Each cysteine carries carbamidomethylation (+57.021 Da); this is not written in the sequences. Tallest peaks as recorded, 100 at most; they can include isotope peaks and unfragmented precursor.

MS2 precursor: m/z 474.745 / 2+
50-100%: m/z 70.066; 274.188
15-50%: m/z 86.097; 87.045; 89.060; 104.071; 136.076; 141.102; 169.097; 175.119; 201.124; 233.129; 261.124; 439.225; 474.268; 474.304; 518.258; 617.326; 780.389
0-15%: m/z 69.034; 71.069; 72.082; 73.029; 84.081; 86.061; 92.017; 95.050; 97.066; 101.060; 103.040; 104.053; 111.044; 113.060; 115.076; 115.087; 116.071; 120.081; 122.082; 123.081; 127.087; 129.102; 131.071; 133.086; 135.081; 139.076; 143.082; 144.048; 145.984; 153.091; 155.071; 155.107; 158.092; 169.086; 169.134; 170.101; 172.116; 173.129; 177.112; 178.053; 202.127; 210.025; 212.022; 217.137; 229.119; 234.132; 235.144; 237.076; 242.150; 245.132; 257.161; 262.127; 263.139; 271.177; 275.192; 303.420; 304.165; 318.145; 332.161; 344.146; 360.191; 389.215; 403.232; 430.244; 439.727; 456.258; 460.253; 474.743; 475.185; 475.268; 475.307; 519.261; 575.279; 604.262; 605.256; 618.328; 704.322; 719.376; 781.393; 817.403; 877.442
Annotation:
175.119	y1
274.188	y2
389.215	y3
518.258	y4
617.326	y5
780.389	y6
877.442	y7
439.225	y7^2+
169.097	b2
332.161	b3
158.092	y1-NH3
257.161	y2-NH3
141.102	a2
304.165	a3
474.743	parent^2+
201.124	int. VE-CO
229.119	int. VE
233.129	int. PY-CO
235.144	int. YV-CO
261.124	int. PY
263.139	int. YV
344.146	int. VED
360.191	int. PYV
604.262	int. PYVED
70.066	immonium P
72.082	immonium V
136.076	immonium Y
71.069	immonium P isotope
170.101	b2 isotope
202.127	int. VE-CO isotope
234.132	int. PY-CO isotope
262.127	int. PY isotope
275.192	y2 isotope
439.727	y7^2+ isotope
519.261	y4 isotope
618.328	y5 isotope
781.393	y6 isotope
Proposed peptides:
* APYVEDVR | 99%
Calculated mass: 947.4712 Da
Bonds covered: 7 of 7
Source protein: Putative agmatinase 2 (speB, A0A0S4KUT0)
Protein positions: 79-86
Organism: Candidatus Nitrospira
Neutral mass: 947.475 Da
Order not fixed by the main ion series: none

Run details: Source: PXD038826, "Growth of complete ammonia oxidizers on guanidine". The analysed material came from Candidatus Nitrospira inopinata. Protease: trypsin. Instrument and fragmentation method: Q Exactive HF, HCD.